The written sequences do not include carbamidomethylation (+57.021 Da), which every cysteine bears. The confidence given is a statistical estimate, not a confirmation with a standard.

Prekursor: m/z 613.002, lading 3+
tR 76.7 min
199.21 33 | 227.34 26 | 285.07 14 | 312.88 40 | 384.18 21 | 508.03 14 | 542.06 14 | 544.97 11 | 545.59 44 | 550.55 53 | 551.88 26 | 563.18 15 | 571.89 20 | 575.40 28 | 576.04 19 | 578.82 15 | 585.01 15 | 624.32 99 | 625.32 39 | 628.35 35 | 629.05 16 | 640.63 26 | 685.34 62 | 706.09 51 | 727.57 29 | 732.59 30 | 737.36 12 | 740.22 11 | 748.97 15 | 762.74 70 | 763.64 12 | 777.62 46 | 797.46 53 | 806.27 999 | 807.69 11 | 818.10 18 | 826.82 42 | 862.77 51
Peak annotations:
a2 199.21
b2 227.34
y3 384.18
y12²⁺ 628.35
b15²⁺ 727.57
y16²⁺ 806.27
Best match: LLGGQLLQGAATSKDVHE (confidence 99%)
Backbone bonds with an ion: 3 of 17; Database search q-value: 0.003; From protein: Glycerol-3-phosphate dehydrogenase [NAD(+)] 1 (gpd1, P21696); Location: 318-335; Protein's organism: Schizosaccharomyces pombe; Neutral mass: 1835.984 Da

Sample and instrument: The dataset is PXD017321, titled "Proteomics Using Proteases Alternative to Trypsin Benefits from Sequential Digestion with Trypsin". The analysed material came from Schizosaccharomyces pombe OY26. Recorded for this sample: strain: oy26; material: whole cell lysate; extract: in-gel digest with GluC. The peptides come from proteins digested with Glu-C. The instrument in this experiment was LTQ Orbitrap Elite; ions were fragmented by CID. The fragment scans are low resolution (about ±0.5 m/z).